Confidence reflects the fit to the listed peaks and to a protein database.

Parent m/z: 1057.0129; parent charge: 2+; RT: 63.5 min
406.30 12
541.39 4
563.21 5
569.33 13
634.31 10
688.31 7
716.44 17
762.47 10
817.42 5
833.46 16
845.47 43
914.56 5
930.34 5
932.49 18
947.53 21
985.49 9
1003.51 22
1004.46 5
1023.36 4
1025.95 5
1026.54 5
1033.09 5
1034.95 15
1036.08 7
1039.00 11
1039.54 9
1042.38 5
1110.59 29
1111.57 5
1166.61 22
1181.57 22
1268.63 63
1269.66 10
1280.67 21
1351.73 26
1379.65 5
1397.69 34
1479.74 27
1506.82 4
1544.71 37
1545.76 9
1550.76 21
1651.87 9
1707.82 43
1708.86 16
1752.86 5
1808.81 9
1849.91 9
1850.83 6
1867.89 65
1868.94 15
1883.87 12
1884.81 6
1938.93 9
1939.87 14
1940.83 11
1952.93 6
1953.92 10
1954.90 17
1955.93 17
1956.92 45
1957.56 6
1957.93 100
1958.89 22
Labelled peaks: 406.30: b1 | 541.39: a2 | 563.21: y5 | 569.33: b2 | 634.31: y6 | 688.31: a3 | 716.44: b3 | 762.47: y7 | 817.42: a4 | 833.46: y8 | 845.47: b4 | 914.56: b5-H2O | 930.34: y9-NH3 | 932.49: b5 | 947.53: y9 | 985.49: b6-H2O | 1003.51: b6 | 1004.46: b6 isotope | 1110.59: y10 | 1111.57: y10 isotope | 1166.61: b7 | 1181.57: y11 | 1268.63: y12 | 1269.66: y12 isotope | 1280.67: b8 | 1351.73: b9 | 1379.65: y13-H2O | 1397.69: y13 | 1479.74: b10 | 1544.71: y14 | 1545.76: y14 isotope | 1550.76: b11 | 1651.87: b12 | 1707.82: y15 | 1708.86: y15 isotope | 1752.86: b13 | 1849.91: b14-H2O | 1867.89: b14 | 1868.94: b14 isotope | 1938.93: b15
Best match: (tmtpro)-TYFESAYNAQATTDAR
Reliability: 0.99
Mass error: +1.3 ppm; Cleavages seen: 15 of 15; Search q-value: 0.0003; Protein: Acyl carrier protein (KY5_7991, A0A291QMS7); Position in protein: 228-243; Species: Streptomyces formicae

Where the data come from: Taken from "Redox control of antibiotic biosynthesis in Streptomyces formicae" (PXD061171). The sample was sourced from Streptomyces formicae. Sample conditions: material: whole-cell biomass; medium: SFM agar; time: 5 days growth. Protease: trypsin. Acquisition: CID on Orbitrap Eclipse. Fragment masses are of low resolution, good to about 0.5 m/z.